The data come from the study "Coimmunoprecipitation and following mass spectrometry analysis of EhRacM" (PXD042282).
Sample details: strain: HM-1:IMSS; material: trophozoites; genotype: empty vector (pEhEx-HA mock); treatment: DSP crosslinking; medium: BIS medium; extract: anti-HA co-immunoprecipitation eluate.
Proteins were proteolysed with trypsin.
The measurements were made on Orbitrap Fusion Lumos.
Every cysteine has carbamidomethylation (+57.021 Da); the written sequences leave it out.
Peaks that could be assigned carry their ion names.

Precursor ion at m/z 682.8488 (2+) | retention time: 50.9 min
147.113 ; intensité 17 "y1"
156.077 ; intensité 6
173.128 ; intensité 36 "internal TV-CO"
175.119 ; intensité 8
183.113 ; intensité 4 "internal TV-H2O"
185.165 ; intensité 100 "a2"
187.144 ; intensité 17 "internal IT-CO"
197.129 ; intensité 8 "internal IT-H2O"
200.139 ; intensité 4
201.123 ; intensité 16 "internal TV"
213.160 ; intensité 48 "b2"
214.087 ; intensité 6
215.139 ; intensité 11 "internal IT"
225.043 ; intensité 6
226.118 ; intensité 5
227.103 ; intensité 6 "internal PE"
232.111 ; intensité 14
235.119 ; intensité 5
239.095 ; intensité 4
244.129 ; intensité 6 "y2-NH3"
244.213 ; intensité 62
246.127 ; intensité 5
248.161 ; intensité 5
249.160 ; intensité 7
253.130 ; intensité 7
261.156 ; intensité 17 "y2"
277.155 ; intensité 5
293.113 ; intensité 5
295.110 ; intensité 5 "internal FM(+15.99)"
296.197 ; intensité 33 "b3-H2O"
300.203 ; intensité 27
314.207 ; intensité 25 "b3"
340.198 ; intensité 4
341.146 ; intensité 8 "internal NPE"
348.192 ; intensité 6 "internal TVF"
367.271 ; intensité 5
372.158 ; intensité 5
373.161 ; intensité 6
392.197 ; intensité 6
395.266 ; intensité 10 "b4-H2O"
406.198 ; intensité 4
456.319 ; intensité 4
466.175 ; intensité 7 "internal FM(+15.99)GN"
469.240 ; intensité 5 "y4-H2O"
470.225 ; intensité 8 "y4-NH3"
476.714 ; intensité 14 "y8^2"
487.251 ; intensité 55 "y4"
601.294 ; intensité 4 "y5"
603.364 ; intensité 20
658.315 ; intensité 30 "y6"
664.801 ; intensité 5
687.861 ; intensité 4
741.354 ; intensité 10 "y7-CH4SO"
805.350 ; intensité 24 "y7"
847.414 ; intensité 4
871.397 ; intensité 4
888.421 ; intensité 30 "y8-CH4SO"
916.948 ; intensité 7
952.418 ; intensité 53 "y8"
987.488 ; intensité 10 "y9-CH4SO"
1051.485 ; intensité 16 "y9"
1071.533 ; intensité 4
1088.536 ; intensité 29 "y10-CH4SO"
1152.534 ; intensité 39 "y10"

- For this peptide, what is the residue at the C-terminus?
  Lysine, symbol K.

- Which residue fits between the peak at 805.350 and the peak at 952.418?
  The spacing of 147.068 matches phenylalanine (F), whose residue mass is 147.068.

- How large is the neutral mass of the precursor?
  Neutral mass: 1363.683 Da; formula: (m/z − 1.00728) × 2.

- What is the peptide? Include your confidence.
  VITVFM(+15.99)GNPENK
Conf.: 0.99